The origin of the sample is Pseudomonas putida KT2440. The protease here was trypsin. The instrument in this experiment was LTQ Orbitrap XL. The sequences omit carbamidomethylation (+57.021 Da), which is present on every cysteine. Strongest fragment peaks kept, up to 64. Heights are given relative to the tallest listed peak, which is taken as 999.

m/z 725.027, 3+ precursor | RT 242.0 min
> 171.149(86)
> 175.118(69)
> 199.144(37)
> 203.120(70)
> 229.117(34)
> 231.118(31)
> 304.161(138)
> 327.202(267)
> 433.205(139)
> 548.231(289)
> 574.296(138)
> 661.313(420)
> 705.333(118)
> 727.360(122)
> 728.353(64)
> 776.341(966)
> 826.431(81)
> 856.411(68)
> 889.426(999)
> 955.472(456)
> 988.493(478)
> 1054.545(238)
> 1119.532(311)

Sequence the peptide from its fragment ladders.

Since the precursor at m/z 725.027 has charge 3+, its neutral mass is 2172.059 Da.

y series, C-terminal end first, starting from the mass of water plus a proton (19.018):
y1 175.118: +156.100 = R
y2 304.161: +129.043 = E
y3 433.205: +129.044 = E
y4 548.231: +115.026 = D
y5 661.313: +113.082 = L/I
y6 776.341: +115.028 = D
y7 889.426: +113.085 = L/I
y8 988.493: +99.067 = V
y9 1119.532: +131.039 = M
Last y ion to whole peptide (MH+): 1053.53 = a stretch that the mass alone does not identify

b-ion ladder, read starting at the N-terminus, from a single proton (1.007):
b2 199.144: +198.137 = maybe V + V
b3 327.202: +128.058 = Q
b? 727.360: +400.158 = a stretch that the mass alone does not identify
b? 826.431: +99.071 = V
b? 955.472: +129.041 = E
b? 1054.545: +99.073 = V

These singly charged ions give only part of the sequence: <198.137>Q<400.158>VEVMVLDLDEER. L = Leu or Ile.

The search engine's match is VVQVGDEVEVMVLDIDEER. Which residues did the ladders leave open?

198.137 Da is VV, whose residues add up to 198.137.
400.158 Da is VGDE, whose residues add up to 400.159.
Whole peptide: calculated 2172.062 Da, measured 2172.059.

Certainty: very strong, 99%
Peak assignments: 175.118 is y1, 304.161 is y2, 433.205 is y3, 548.231 is y4, 661.313 is y5, 776.341 is y6, 889.426 is y7, 988.493 is y8, 1119.532 is y9, 199.144 is b2, 327.202 is b3, 727.360 is b7, 826.431 is b8, 955.472 is b9, 1054.545 is b10, 171.149 is a2, 203.120 is internal-VM-CO, 229.117 is internal-EV, 231.118 is internal-VM